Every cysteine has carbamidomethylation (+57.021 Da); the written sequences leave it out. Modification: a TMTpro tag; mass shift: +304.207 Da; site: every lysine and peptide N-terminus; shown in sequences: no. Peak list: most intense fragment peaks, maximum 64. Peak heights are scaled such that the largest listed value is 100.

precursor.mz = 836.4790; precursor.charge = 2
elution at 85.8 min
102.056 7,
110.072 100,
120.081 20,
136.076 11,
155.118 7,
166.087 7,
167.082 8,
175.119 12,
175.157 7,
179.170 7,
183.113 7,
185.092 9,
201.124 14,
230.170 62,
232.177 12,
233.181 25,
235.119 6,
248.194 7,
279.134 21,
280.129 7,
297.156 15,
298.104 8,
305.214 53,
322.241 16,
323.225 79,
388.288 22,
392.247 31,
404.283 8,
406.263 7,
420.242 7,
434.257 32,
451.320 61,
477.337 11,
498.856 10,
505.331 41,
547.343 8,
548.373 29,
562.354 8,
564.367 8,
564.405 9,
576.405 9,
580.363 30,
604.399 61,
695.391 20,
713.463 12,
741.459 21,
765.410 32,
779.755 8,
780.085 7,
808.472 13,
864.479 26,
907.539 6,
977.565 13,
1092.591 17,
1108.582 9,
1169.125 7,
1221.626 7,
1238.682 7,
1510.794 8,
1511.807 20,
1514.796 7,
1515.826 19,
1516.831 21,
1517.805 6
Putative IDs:
#1 ELW[Dioxidation]VIDEK (good, 90%)
Modified residues: dioxidation on W3 | Elemental formula: C64[13C]14H124N12[15N]4O23 | Protein match: Electron transfer flavoprotein-ubiquinone oxidoreductase, mitochondrial (ETFDH, Q16134) | Protein's organism: Homo sapiens | Order taken from the database: none
Assignments: 102.056 (imm E), 305.214 (intact tag), 406.263 (a1), 434.257 (b1), 451.320 (y1), 547.343 (b2), 562.354 (y2-H2O), 580.363 (y2), 695.391 (y3), 765.410 (b3), 808.472 (y4), 864.479 (b4), 907.539 (y5), 977.565 (b5), 1092.591 (b6), 1108.582 (y6-NH3), 1221.626 (b7)

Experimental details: Sample conditions: organism: Homo sapiens; influenza A virus; strain: A549; material: cells; fraction: F14. Digestion enzyme: trypsin. How were the ions fragmented? By HCD.